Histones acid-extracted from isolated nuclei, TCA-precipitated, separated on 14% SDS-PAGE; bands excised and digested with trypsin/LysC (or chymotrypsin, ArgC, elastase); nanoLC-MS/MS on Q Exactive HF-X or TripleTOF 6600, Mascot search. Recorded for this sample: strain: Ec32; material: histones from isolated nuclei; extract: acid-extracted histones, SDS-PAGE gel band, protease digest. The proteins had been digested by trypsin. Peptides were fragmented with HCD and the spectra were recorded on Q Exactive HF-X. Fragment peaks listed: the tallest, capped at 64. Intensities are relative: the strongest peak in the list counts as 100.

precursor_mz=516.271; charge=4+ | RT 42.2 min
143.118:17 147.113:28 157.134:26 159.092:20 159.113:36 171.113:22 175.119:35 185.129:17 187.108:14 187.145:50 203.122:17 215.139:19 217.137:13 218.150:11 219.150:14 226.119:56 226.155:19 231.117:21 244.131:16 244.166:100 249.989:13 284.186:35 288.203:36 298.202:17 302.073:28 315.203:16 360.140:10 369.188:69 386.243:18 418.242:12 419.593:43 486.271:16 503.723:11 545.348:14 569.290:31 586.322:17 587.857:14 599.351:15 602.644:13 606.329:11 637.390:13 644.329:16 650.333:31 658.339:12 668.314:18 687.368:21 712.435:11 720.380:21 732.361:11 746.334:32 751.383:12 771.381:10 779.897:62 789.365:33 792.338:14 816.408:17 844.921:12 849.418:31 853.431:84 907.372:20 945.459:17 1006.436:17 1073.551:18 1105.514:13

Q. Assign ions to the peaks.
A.
  244.166 y2
  853.431 y15^2+
  779.897 y14^2+
  226.119 internal GSV-H2O
  650.333 y18^3+
  569.290 y15^3+
  147.113 y1
  171.113 b2
  687.368 y7
  159.092 W immonium
  226.155 y2-H2O
  1073.551 y10
  386.243 y4
  143.118 a2
  945.459 y9
  586.322 y6
  816.408 y8
  486.271 b5-H2O
  244.131 internal GSV
  315.203 y3
  844.921 y15-NH3^2+
  751.383 y13^2+
  771.381 y14-NH3^2+
  360.140 internal EET

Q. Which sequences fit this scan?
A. IGSVFGWNKKEETAEAAPK
Est. probability: 99%

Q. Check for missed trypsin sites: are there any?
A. The number of missed sites is 2: after K9 and K10.

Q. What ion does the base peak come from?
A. The ion observed at m/z 244.166 is y2. It represents the last 2 residues (PK), charge 1+.

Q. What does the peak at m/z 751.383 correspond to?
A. The peak at m/z 751.383 comes from y13^2+, that is, the last 13 residues (WNKKEETAEAAPK), charge 2+.